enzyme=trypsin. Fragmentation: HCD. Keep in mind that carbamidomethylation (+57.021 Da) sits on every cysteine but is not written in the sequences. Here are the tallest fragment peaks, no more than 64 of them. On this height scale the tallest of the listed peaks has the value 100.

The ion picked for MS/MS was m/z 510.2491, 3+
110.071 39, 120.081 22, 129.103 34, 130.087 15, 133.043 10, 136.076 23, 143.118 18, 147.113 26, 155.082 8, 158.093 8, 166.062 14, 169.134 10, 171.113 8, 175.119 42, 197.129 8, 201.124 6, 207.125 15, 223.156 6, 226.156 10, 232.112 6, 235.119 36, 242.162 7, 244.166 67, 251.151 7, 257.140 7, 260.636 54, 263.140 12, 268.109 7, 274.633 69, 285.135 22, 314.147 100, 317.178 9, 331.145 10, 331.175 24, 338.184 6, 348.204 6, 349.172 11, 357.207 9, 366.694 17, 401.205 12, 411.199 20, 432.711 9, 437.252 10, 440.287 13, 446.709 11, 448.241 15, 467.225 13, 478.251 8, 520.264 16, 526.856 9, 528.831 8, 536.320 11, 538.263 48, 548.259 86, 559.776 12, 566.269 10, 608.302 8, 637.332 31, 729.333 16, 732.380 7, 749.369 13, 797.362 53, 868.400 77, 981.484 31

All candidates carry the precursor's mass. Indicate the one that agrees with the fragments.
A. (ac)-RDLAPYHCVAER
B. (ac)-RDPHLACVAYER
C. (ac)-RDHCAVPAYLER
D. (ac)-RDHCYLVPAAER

Option: B; peptide: (ac)-RDPHLACVAYER.

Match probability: 0.99
Fragment matches: imm(H) at 110.071, imm(C(cam)) at 133.043, imm(Y) at 136.076, internal VA-CO at 143.118, y1-NH3 at 158.093, internal VA at 171.113, y1 at 175.119, internal PH-CO at 207.125, internal HL-CO at 223.156, internal PH at 235.119, internal HL at 251.151, b4++ at 274.633, b2 at 314.147, internal ACV at 331.145, b5++ at 331.175, internal PHL at 348.204, b6++ at 366.694, b3 at 411.199, b7++ at 446.709, y3 at 467.225, a4 at 520.264, y4 at 538.263, b4 at 548.259, y9++ at 559.776, y10++ at 608.302, y5 at 637.332, b6 at 732.380, y6 at 797.362, y7 at 868.400, y8 at 981.484